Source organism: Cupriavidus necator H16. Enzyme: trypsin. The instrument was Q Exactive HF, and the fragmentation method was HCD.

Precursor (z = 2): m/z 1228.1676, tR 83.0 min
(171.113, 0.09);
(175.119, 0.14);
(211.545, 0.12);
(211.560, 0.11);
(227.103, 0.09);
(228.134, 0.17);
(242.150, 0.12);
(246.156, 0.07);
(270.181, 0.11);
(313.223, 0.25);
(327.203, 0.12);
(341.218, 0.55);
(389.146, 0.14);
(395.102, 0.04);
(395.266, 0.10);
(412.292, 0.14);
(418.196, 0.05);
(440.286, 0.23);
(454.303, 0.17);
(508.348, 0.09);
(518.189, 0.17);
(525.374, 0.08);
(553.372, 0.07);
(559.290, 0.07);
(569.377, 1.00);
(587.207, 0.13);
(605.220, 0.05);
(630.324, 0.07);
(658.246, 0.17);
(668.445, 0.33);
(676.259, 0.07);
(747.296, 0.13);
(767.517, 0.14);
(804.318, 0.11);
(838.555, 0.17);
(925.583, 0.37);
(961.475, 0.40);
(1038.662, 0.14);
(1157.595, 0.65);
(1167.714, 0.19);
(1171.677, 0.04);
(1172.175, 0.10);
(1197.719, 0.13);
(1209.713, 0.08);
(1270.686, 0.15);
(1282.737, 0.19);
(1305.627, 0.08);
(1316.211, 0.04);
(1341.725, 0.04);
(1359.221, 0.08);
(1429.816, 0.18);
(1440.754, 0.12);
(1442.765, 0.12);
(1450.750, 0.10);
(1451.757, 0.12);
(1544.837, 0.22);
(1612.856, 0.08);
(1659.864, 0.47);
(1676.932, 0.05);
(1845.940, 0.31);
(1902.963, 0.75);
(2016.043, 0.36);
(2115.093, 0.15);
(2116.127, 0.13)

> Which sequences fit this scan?
VAGIVLGWDDFDELSAVVPLLAR (very high)

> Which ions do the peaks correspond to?
171.11 b2 | 175.12 y1 | 228.13 b3 | 242.15 internal AGI | 246.16 y2 | 270.18 internal GIV | 313.22 a4 | 341.22 b4 | 395.27 internal PLLA | 412.29 a5 | 440.29 b5 | 525.37 a6 | 553.37 b6 | 569.38 y5 | 668.45 y6 | 767.52 y7 | 838.56 y8 | 925.58 y9 | 1038.66 y10 | 1167.71 y11 | 1282.74 y12 | 1429.82 y13 | 1544.84 y14 | 1659.86 y15 | 1845.94 y16 | 1902.96 y17 | 2016.04 y18

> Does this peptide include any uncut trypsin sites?
There are none.

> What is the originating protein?
Phosphogluconate dehydratase (edd2, Q0JY25), residues 315 to 337.